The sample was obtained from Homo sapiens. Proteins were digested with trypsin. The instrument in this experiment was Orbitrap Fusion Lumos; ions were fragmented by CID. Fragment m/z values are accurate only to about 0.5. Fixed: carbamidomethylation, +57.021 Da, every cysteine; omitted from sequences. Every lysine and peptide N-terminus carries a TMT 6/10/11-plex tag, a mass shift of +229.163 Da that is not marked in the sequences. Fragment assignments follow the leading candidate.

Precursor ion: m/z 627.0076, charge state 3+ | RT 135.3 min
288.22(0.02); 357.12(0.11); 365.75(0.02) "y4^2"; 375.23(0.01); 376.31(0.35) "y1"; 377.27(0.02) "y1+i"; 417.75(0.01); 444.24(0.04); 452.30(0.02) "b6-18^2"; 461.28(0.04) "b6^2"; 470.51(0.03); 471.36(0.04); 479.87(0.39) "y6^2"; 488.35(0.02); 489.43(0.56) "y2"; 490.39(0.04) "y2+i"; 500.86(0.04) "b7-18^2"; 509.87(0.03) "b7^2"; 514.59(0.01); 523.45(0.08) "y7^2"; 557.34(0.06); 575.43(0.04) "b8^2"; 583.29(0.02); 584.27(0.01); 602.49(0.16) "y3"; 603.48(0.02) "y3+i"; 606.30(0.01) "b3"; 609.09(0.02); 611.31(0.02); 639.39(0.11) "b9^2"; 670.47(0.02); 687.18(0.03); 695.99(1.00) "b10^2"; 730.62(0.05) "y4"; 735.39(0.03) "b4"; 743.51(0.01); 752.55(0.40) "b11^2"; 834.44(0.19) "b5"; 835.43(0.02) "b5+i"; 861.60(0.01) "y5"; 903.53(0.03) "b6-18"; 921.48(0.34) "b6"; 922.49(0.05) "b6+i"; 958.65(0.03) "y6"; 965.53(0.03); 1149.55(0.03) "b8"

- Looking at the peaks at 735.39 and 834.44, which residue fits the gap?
  The match is valine (V): gap 99.05, residue mass 99.07.

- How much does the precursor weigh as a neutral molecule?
  Taking the proton mass 1.00728 off the m/z and then multiplying by 3 gives 1878.001 Da.

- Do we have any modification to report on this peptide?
  None to report.

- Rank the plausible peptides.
  CSEEVSPMQLIK (almost certain)